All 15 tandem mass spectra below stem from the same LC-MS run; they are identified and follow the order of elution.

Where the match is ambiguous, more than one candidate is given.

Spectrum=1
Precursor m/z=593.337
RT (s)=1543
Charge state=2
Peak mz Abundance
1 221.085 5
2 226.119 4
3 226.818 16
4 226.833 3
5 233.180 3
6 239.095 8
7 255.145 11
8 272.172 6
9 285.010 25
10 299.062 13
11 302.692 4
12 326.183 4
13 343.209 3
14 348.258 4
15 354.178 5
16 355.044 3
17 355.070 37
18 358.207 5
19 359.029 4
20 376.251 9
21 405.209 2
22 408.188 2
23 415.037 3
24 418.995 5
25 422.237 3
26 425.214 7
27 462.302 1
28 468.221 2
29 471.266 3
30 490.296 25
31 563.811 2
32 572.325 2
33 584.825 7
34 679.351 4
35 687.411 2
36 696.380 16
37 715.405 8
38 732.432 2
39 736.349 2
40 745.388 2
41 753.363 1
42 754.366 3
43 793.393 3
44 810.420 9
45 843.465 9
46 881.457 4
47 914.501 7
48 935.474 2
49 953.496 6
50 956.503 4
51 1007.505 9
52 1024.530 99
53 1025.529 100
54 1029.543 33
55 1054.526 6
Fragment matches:
255.145 → y2-17
272.172 → y2
326.183 → y3-17
343.209 → y3
348.258 → a1
354.178 → PQQ internal
376.251 → b1
425.214 → PQQA internal
462.302 → a2
468.221 → NPQQ internal
471.266 → y4
490.296 → b2
584.825 → parent-17^2+
679.351 → y6-17
687.411 → a4
696.380 → y6
715.405 → b4
793.393 → y7-17
810.420 → y7
843.465 → b5
914.501 → b6
Best match: (tmtpro)-ANPQQAPR
Estimated confidence: almost certain, 99%
Alternative assignments: -
Stretches of unproven order: P3-Q4, P7-R8

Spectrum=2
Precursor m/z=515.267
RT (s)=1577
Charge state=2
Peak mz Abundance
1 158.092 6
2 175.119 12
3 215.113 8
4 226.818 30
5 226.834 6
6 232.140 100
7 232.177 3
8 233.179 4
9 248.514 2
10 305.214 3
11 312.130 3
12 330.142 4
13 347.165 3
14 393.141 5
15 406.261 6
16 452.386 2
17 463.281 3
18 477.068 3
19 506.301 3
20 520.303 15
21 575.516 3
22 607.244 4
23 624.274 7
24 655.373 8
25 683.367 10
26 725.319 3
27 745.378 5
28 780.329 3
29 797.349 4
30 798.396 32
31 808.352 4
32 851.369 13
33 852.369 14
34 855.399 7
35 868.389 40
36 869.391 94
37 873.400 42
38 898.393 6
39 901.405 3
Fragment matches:
158.092 → y1-17
175.119 → y1
215.113 → y2-17
232.140 → y2
305.214 → intact tag
330.142 → y3-17
347.165 → y3
393.141 → GGYD internal
406.261 → b1
463.281 → b2
520.303 → b3
607.244 → y6-17
624.274 → y6
655.373 → a4
683.367 → b4
798.396 → b5
Best match: (tmtpro)-TGGYDGR
Estimated confidence: almost certain, 99%
Alternative assignments: -
Stretches of unproven order: none

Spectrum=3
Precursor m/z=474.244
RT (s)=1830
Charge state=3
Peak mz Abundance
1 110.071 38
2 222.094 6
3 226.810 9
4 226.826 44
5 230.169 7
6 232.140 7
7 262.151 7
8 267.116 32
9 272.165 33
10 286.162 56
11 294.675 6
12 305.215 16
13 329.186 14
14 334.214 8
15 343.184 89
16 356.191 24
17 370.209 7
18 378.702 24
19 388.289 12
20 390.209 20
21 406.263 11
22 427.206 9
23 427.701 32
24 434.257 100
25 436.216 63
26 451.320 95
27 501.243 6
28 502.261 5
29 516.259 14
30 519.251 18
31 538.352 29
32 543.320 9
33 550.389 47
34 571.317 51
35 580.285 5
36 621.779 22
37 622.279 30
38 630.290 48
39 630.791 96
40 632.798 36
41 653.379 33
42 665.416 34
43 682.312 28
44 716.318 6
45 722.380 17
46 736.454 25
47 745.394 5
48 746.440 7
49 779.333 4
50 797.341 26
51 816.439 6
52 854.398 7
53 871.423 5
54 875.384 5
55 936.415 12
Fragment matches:
262.151 → y2
305.215 → intact tag
370.209 → b3^2+
390.209 → y3
501.243 → y4-18
516.259 → b5^2+
519.251 → y4
580.285 → b6^2+
682.312 → y5
722.380 → b3-17
779.333 → y6-18
797.341 → y6
936.415 → y7-17
Best match: (tmtpro)-YRDYEQSR
Estimated confidence: highly likely, 90%
Alternative assignments: -
Stretches of unproven order: Y1-R2, S7-R8

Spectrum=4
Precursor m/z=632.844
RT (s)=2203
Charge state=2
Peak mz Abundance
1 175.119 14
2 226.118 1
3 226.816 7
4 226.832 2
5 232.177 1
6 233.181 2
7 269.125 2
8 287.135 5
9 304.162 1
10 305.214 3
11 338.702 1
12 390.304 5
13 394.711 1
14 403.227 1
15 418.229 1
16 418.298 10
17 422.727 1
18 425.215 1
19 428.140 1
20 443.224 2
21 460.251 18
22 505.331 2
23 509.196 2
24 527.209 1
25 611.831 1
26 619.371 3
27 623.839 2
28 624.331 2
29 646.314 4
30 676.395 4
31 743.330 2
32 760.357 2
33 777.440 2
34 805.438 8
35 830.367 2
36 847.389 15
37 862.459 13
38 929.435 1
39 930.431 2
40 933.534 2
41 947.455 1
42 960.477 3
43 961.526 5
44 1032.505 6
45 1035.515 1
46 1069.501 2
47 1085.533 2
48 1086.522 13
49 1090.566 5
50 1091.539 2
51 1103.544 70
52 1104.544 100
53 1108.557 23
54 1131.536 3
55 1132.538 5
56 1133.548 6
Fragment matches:
175.119 → y1
287.135 → y2-17
304.162 → y2
305.214 → intact tag
390.304 → a1
403.227 → y3
418.298 → b1
443.224 → y4-17
460.251 → y4
505.331 → b2
619.371 → b3
623.839 → parent-18^2+
624.331 → parent-17^2+
646.314 → y6
676.395 → b4
743.330 → y7-17
760.357 → y7
777.440 → a5
805.438 → b5
830.367 → y8-17
847.389 → y8
862.459 → b6
933.534 → a7
961.526 → b7
1090.566 → b8
Best match: (tmtpro)-ISNGEGVER
Estimated confidence: almost certain, 99%
Alternative assignments: -
Stretches of unproven order: none

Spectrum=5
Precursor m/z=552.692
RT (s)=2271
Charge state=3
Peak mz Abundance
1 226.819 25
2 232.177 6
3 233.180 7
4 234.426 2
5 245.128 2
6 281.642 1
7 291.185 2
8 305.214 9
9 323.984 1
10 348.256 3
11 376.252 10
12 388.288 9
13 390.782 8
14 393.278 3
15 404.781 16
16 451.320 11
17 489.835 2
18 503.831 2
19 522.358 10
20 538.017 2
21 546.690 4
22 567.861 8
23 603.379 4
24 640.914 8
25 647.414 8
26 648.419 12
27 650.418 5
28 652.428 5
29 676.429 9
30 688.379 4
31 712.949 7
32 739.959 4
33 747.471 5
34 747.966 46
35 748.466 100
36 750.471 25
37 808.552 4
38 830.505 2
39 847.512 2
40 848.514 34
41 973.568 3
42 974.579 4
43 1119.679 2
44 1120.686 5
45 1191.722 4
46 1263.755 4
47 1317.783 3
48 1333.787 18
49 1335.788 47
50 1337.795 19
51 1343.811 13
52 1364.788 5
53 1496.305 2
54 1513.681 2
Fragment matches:
305.214 → intact tag
348.256 → a1
376.252 → b1
404.781 → b2^2+
451.320 → y1
503.831 → b4^2+
522.358 → y2
546.690 → parent-18^3+
567.861 → b5^2+
603.379 → b6^2+
640.914 → y6^2+
650.418 → y3
808.552 → b2
830.505 → y5-18
848.514 → y5
Best match: (tmtpro)-AK(tmtpro)PTQAK(tmtpro)
Estimated confidence: almost certain, 99%
Alternative assignments: -
Stretches of unproven order: P3-T4

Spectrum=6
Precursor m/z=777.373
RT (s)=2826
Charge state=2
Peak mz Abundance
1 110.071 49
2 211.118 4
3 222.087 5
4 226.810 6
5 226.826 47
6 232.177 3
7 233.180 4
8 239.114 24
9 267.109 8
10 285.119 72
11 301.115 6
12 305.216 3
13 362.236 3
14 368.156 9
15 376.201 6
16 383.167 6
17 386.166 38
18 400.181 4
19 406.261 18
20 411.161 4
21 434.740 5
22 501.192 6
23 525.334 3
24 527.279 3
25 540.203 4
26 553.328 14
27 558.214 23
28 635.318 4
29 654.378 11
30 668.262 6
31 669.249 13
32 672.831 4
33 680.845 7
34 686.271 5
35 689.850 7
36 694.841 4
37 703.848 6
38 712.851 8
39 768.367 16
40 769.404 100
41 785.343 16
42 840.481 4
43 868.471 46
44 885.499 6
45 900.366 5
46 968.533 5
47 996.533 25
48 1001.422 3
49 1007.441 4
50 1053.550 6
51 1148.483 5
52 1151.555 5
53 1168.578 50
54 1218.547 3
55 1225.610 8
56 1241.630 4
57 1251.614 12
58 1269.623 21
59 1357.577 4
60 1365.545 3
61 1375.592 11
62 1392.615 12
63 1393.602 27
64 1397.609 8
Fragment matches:
110.071 → H immonium
211.118 → TH-28 internal
239.114 → TH internal
267.109 → y2-18
285.119 → y2
301.115 → QGD internal
305.216 → intact tag
368.156 → y3-18
386.166 → y3
400.181 → DVQG internal
406.261 → b1
411.161 → GDTH internal
501.192 → y4
525.334 → a2
540.203 → y5-18
553.328 → b2
558.214 → y5
654.378 → b3
668.262 → y6-18
669.249 → y6-17
686.271 → y6
694.841 → b10-18^2+
703.848 → b10^2+
768.367 → parent-18^2+
769.404 → b4
785.343 → y7
840.481 → a5
868.471 → b5
900.366 → y8
968.533 → a6
996.533 → b6
1001.422 → y9
1053.550 → b7
1148.483 → y10
1151.555 → b8-17
1168.578 → b8
1241.630 → a9
1251.614 → b9-18
1269.623 → b9
Best match: (tmtpro)-TFTDVQGDTHE
Estimated confidence: almost certain, 99%
Alternative assignments: -
Stretches of unproven order: none

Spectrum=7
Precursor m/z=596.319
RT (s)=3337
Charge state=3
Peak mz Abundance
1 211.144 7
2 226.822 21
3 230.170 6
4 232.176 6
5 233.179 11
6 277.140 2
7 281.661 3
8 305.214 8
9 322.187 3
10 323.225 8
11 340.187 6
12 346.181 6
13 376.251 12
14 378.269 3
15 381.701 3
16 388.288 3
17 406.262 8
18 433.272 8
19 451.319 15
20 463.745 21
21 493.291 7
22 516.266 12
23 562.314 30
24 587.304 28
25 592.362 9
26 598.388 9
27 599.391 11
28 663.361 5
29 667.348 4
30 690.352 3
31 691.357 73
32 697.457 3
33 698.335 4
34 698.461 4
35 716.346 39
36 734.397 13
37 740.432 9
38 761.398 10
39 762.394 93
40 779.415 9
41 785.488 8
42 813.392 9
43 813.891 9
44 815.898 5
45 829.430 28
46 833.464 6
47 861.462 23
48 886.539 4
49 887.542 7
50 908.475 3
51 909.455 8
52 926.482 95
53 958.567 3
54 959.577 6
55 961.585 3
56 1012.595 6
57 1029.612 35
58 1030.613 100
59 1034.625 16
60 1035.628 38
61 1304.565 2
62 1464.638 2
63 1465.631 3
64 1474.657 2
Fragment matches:
211.144 → PL internal
305.214 → intact tag
322.187 → y2
340.187 → PLE internal
376.251 → b1
433.272 → b2
463.745 → y8^2+
516.266 → y4
562.314 → b3
587.304 → y5
663.361 → a4
691.357 → b4
698.335 → y6-18
716.346 → y6
734.397 → a5
762.394 → b5
829.430 → y7
833.464 → a6
861.462 → b6
908.475 → y8-18
909.455 → y8-17
926.482 → y8
Best match: (tmtpro)-AGEEAVPLEAGHRF
Estimated confidence: almost certain, 99%
Alternative assignments: -
Stretches of unproven order: G11-H12, R13-F14

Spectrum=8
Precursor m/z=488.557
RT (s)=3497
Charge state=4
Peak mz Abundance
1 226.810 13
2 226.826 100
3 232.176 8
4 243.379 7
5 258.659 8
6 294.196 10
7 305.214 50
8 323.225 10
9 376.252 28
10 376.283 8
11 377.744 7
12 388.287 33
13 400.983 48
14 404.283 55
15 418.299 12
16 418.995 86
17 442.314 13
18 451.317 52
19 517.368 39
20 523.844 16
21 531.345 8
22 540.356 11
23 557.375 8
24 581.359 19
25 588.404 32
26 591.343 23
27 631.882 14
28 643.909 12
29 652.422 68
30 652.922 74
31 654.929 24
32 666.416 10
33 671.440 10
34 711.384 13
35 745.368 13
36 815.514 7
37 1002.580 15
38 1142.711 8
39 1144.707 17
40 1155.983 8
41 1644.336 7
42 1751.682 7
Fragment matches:
305.214 → intact tag
376.283 → a1
404.283 → b1
442.314 → y2^2+
451.317 → y1
517.368 → b2
523.844 → y3^2+
581.359 → y4^2+
588.404 → b3
631.882 → y5^2+
671.440 → b4-18
Best match: (tmtpro)-VLATTDYK(tmtpro)K(tmtpro)
Estimated confidence: almost certain, 99%
Alternative assignments: -
Stretches of unproven order: none

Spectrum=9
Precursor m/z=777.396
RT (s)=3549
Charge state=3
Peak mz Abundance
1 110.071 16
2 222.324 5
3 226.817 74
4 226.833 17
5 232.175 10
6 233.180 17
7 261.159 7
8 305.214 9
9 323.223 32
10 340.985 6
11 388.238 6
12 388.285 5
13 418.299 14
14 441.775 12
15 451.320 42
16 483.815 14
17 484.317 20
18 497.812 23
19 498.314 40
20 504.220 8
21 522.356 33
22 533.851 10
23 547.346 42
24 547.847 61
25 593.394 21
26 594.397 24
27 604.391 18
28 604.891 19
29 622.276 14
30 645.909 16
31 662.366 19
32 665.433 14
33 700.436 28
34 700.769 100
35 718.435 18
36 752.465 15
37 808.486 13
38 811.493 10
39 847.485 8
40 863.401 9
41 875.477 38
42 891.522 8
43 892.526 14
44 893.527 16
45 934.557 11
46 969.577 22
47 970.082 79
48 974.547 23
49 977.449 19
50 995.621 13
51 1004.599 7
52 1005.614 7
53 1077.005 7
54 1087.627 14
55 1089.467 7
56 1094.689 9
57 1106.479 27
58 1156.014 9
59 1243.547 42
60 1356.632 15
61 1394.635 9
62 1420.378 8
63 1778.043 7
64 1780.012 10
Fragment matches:
110.071 → H immonium
305.214 → intact tag
418.299 → b1
504.220 → y4-17
547.346 → b2
622.276 → y10^2+
662.366 → b3
847.485 → a5
863.401 → y7
875.477 → b5
974.547 → b6
977.449 → y8
1087.627 → b7
1089.467 → y9-17
1106.479 → y9
1243.547 → y10
1356.632 → y11
Best match: (tmtpro)-IEDNVVIHENNVENMTR
Estimated confidence: almost certain, 99%
Alternative assignments: -
Stretches of unproven order: N4-V5, N11-R17

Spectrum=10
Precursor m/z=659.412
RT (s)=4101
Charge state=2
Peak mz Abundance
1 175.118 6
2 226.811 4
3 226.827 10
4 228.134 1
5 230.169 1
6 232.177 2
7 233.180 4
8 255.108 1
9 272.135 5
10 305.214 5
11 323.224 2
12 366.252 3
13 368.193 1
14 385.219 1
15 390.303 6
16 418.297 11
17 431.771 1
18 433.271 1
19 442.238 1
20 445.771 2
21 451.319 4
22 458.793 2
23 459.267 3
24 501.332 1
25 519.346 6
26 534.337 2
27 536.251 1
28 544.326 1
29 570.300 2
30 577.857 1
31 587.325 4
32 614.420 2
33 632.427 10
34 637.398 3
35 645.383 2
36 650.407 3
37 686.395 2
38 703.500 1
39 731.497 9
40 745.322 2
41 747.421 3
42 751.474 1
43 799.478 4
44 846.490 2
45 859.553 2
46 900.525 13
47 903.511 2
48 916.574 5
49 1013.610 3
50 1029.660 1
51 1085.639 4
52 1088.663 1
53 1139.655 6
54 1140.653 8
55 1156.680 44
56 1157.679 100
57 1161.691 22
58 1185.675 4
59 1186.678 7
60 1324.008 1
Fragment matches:
175.118 → y1
272.135 → y2-17
305.214 → intact tag
385.219 → y3-17
390.303 → a1
418.297 → b1
442.238 → y4-17
459.267 → y4
501.332 → b2-18
519.346 → b2
570.300 → y5-17
587.325 → y5
614.420 → b3-18
632.427 → b3
650.407 → parent-18^2+
686.395 → y6
703.500 → a4
731.497 → b4
799.478 → y7
859.553 → b5
900.525 → y8
916.574 → b6
1029.660 → b7
Best match: (tmtpro)-ITLVQGLNR
Estimated confidence: almost certain, 99%
Alternative assignments: -
Stretches of unproven order: none

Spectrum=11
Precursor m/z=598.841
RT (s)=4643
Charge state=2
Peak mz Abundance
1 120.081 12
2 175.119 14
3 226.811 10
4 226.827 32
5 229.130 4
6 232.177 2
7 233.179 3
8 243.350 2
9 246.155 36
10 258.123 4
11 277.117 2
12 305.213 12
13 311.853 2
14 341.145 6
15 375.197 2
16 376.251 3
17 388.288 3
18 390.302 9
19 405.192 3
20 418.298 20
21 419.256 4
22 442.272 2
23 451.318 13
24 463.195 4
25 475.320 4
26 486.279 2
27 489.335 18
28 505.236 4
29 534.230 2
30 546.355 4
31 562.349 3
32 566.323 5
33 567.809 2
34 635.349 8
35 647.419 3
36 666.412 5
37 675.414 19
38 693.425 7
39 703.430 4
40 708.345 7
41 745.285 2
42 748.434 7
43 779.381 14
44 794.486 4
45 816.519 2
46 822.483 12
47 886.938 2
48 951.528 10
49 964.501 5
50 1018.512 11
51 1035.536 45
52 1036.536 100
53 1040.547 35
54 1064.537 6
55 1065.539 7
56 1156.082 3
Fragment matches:
120.081 → F immonium
175.119 → y1
229.130 → y2-17
246.155 → y2
305.213 → intact tag
375.197 → y3
390.302 → a1
405.192 → AWF internal
418.298 → b1
463.195 → WFE internal
489.335 → b2
505.236 → y4-17
534.230 → AWFE internal
647.419 → a3
675.414 → b3
708.345 → y5
779.381 → y6
794.486 → a4
822.483 → b4
951.528 → b5
Best match: (tmtpro)-IAWFEAR
Estimated confidence: almost certain, 99%
Alternative assignments: -
Stretches of unproven order: none

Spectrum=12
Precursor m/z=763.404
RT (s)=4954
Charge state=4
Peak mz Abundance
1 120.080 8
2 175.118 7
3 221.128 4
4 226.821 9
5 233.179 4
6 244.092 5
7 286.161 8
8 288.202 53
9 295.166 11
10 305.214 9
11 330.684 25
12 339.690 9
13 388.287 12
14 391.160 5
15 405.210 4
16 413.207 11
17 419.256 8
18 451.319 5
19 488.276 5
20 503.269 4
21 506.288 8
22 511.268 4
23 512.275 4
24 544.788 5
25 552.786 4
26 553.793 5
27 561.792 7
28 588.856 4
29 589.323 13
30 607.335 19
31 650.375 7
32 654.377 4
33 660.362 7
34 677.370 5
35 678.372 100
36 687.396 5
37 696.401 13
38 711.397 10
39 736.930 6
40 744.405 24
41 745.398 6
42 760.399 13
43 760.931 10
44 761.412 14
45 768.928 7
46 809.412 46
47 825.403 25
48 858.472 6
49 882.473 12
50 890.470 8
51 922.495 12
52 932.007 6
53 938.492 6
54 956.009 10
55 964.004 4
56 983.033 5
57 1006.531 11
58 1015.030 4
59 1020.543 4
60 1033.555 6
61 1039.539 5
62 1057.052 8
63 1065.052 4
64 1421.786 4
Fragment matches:
120.080 → F immonium
175.118 → y1
244.092 → NE internal
288.202 → y2
305.214 → intact tag
391.160 → FNE internal
419.256 → b1
488.276 → b2-18
506.288 → b2
588.856 → y7^2+
589.323 → b3-18
607.335 → b3
650.375 → a4
654.377 → y8^2+
660.362 → b4-18
678.372 → b4
711.397 → y9^2+
744.405 → y6
760.931 → y10^2+
761.412 → b5-64
825.403 → b5
882.473 → y12^2+
938.492 → b6
956.009 → y13^2+
1006.531 → y14^2+
1039.539 → b7
1057.052 → y15^2+
1421.786 → y9
Best match: (tmtpro)-NSTAM(ox)LTTFNEVNMK(tmtpro)PIMDLR
Estimated confidence: almost certain, 99%
Alternative assignments: -
Stretches of unproven order: N10-E11, P16-D19

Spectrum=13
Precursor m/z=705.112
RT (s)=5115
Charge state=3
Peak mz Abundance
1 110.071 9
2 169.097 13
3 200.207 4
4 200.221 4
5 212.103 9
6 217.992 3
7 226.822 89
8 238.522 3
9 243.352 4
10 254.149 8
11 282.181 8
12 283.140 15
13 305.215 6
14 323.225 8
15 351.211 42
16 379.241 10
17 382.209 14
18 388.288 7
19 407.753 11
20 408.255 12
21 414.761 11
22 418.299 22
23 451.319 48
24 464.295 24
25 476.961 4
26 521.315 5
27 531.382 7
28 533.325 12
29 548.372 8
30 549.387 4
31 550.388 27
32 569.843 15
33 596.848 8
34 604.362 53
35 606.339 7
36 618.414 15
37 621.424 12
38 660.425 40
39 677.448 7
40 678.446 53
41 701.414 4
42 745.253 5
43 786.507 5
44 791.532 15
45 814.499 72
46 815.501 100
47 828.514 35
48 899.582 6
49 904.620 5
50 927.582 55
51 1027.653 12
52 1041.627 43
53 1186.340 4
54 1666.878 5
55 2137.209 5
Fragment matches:
282.181 → PAL internal
283.140 → NPA internal
305.215 → intact tag
382.209 → PAVN internal
418.299 → b1
451.319 → y1
531.382 → b2
550.388 → y2
621.424 → y3
660.425 → b3
678.446 → y4
791.532 → y5
828.514 → b5
899.582 → a6
904.620 → y6
927.582 → b6
1041.627 → b7
Best match: (tmtpro)-IIEPAVNPALIGAVK(tmtpro)
Estimated confidence: almost certain, 99%
Alternative assignments: -
Stretches of unproven order: P4-A5, P8-A9

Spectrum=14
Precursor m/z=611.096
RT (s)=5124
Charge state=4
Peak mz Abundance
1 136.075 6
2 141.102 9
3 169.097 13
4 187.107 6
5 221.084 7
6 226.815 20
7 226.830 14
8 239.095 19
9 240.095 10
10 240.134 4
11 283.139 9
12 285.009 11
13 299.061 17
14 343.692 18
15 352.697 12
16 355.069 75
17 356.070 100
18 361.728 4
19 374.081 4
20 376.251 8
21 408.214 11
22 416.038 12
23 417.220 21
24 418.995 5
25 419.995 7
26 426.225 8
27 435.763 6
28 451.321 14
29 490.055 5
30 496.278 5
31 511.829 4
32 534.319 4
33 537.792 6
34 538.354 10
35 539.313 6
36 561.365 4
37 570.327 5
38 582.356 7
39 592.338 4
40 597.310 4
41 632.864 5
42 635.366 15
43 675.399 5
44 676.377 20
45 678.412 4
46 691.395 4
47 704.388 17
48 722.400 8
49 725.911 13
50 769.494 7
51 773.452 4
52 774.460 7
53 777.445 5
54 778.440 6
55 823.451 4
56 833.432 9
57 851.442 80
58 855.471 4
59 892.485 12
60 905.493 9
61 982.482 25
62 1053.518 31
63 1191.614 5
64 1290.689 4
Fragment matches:
361.728 → y3^2+
451.321 → y1
539.313 → b2
582.356 → a3
592.338 → b3-18
632.864 → y8^2+
676.377 → y9^2+
725.911 → y10^2+
778.440 → b5
892.485 → b6
Best match: (tmtpro)-FSAPANVVSSILNDDRK(tmtpro)
Estimated confidence: highly likely, 90%
Alternative assignments: -
Stretches of unproven order: F1-S2, A3-A5, S10-D14, D15-R16

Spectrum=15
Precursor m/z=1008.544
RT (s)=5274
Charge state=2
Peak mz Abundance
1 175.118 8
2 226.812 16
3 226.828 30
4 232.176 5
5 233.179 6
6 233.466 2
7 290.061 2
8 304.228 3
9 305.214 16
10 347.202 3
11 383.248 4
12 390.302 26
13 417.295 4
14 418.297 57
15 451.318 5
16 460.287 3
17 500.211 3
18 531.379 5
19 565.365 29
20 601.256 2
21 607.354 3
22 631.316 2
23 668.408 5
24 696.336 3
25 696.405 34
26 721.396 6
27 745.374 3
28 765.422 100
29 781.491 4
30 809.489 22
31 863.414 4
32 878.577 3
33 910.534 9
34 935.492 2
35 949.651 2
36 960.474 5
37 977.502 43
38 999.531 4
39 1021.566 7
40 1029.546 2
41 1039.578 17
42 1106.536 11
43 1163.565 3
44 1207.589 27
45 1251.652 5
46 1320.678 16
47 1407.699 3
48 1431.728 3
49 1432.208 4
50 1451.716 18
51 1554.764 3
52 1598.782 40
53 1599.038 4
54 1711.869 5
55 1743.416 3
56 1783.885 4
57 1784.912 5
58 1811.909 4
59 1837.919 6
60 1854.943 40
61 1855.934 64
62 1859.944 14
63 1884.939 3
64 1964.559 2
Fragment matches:
175.118 → y1
305.214 → intact tag
347.202 → y3
390.302 → a1
418.297 → b1
460.287 → y4
565.365 → b2
607.354 → y5
668.408 → a3
696.405 → b3
765.422 → y7
781.491 → a4
809.489 → b4
910.534 → b5
960.474 → y9-17
977.502 → y9
999.531 → parent-18^2+
1021.566 → b6-18
1039.578 → b6
1106.536 → y10
1207.589 → y11
1251.652 → b8
1320.678 → y12
1451.716 → y13
1598.782 → y14
Best match: (tmtpro)-IFMITEPDGTFITAR
Estimated confidence: almost certain, 99%
Alternative assignments: -
Stretches of unproven order: P7-D8, G9-T10, T13-A14

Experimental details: The proteins underwent trypsin digestion. Tandem mass spectra were obtained on Orbitrap Fusion Lumos.